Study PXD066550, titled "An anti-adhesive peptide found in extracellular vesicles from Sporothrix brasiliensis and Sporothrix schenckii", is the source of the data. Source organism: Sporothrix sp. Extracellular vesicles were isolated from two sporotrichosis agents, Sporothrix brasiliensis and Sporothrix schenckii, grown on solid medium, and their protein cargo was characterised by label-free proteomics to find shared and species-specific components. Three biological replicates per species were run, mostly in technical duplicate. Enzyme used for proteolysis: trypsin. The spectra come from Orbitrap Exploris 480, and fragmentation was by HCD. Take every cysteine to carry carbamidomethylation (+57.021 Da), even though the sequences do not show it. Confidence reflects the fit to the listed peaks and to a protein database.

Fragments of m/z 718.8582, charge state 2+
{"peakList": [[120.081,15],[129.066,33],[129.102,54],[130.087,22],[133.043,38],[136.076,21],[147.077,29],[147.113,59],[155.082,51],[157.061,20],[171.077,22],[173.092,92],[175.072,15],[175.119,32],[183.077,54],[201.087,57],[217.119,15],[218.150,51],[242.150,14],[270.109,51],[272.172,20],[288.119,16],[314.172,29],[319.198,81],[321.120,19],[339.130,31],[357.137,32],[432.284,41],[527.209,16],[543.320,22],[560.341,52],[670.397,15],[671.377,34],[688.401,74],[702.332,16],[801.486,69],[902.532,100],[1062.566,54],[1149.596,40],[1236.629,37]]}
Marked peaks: 147.113 -> y1, 218.150 -> y2, 319.198 -> y3, 432.284 -> y4, 560.341 -> y5, 688.401 -> y6, 801.486 -> y7, 902.532 -> y8, 1062.566 -> y9, 1149.596 -> y10, 1236.629 -> y11, 201.087 -> b2, 288.119 -> b3, 129.102 -> y1-H2O, 130.087 -> y1-NH3, 543.320 -> y5-NH3, 671.377 -> y6-NH3, 183.077 -> b2-H2O, 270.109 -> b3-H2O, 357.137 -> b4-H2O, 173.092 -> a2, 147.077 -> internal-SS-CO, 157.061 -> internal-SS-H2O, 175.072 -> internal-SS, 242.150 -> internal-LQ, 133.043 -> Imm-C(cam)
Assignment: EASSCTLQQLTAK
ID confidence: 99%
Modifications: only the fixed ones
Molecular formula: C58H101N17O23S
Precursor mass error: +2.9 ppm
Share of listed intensity explained: 78%
Bond coverage: 11 of 12
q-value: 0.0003
Protein: Small ribosomal subunit protein eS1 (RPS1, A0ABP0DP02)
Observed mass: 1435.702 Da